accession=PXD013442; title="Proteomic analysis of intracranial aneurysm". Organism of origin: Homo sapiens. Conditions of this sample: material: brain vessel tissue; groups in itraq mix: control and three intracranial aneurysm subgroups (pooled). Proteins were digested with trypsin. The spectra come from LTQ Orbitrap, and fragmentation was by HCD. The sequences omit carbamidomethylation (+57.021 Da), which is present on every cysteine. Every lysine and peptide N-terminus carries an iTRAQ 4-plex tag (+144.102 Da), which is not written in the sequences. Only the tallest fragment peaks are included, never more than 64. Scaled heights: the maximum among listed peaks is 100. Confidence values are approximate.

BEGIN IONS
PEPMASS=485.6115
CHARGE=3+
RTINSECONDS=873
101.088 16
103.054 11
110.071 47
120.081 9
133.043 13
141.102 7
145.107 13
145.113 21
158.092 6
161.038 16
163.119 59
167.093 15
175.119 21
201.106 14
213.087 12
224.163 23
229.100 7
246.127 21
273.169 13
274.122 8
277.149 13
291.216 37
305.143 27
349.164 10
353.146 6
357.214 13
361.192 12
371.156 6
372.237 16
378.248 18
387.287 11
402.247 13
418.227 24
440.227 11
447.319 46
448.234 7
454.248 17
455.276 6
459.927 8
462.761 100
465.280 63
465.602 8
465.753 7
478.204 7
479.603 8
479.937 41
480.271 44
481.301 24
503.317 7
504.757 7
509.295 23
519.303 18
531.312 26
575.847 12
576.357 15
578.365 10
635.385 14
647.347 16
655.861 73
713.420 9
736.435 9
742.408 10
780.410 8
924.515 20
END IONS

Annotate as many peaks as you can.
y1 +R = 175.119; y2 +K = 447.319; y2 2+ = 224.163; y3 +E = 576.357; y4 +H = 713.420; y4 2+ = 357.214; y6 +PN = 924.515; y6 2+ = 462.761; y7 2+ +I = 519.303; y8 2+ +I = 575.847; b1 +C = 305.143; b2 +I = 418.227; b3 +I = 531.312; b5 +PN = 742.408; b7 2+ +HE = 504.757; y1-NH3 = 158.092; y6-NH3 2+ = 454.248; a1 = 277.149; a3 = 503.317; p-H2O 3+ = 479.603; p-NH3 3+ = 479.937; internal PNH = 349.164; internal EK = 402.247; internal PNHE = 478.204; Imm-H = 110.071; Imm-C(cam) = 133.043; p-NH3 3+ isotope = 480.271

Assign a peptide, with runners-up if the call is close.
CIIPNHEKR
Estimated confidence: 99%